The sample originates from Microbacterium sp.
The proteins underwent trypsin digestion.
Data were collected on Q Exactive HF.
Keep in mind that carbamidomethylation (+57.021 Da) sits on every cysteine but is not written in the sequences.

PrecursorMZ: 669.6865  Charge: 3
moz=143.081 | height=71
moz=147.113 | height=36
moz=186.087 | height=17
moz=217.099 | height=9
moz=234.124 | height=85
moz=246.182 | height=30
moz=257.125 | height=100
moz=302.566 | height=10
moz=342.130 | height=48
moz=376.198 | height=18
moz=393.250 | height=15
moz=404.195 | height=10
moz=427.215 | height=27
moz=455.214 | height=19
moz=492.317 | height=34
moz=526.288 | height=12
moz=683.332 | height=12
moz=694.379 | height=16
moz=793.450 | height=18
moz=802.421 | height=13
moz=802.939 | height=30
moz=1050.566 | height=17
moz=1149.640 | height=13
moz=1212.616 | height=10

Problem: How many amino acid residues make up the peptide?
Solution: 18 residues long.

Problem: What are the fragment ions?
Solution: b2 = 143.08; y1 = 147.11; int(AN) = 186.09; y2 = 246.18; b3 = 257.13; int(PED) = 342.13; a4 = 376.20; y3 = 393.25; b4 = 404.20; int(PEDL) = 455.21; y4 = 492.32; y6 = 694.38; y7 = 793.45; y14 2+ = 802.42; y9 = 1050.57; y10 = 1149.64

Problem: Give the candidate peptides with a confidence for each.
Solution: {"AANFPEDLVEKVSDVFVK": 0.99}

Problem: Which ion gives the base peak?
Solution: You are looking at b3 at m/z 257.125, which corresponds to the first 3 residues (AAN), charge 1+.

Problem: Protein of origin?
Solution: Succinate--CoA ligase [ADP-forming] subunit beta (sucC, A0AAD3X1V0, Microbacterium maritypicum), residues 158 to 175.